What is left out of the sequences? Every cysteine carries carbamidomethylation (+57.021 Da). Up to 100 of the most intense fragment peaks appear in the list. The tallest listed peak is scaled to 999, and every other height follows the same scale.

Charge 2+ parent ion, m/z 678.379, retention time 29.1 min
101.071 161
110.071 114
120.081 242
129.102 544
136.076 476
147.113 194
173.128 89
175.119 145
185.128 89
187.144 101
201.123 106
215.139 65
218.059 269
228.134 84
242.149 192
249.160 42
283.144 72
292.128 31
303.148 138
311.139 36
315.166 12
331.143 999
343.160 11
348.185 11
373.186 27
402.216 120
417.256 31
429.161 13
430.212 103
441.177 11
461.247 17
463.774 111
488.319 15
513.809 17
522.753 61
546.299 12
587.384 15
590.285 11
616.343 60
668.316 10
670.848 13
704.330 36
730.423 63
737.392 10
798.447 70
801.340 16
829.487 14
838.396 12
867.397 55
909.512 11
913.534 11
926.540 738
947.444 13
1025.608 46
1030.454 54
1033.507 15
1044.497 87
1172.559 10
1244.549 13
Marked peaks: 129.102 is y1-H2O | 147.113 is y1 | 185.128 is internal LA | 218.059 is b2 | 303.148 is a3 | 331.143 is b3 | 402.216 is a4 | 417.256 is y3 | 430.212 is b4 | 463.774 is y8++ | 546.299 is y4 | 730.423 is y6 | 829.487 is y7 | 909.512 is y8-NH3 | 926.540 is y8 | 1025.608 is y9
Matches: {"CGLVPVLAENRK": 0.99}
Modified residues: only the fixed ones; Molecular formula: C58H102N18O17S; Intensity explained: 57%; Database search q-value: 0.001; Precursor neutral mass: 1354.743 Da

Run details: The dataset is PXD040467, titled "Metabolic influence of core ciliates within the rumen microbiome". The sample was taken from Bos taurus. Conditions of this sample: material: rumen fluid; extract: SDS lysate, in-gel tryptic digest. The enzyme used for digestion was trypsin. The measurements were made on Q Exactive HF.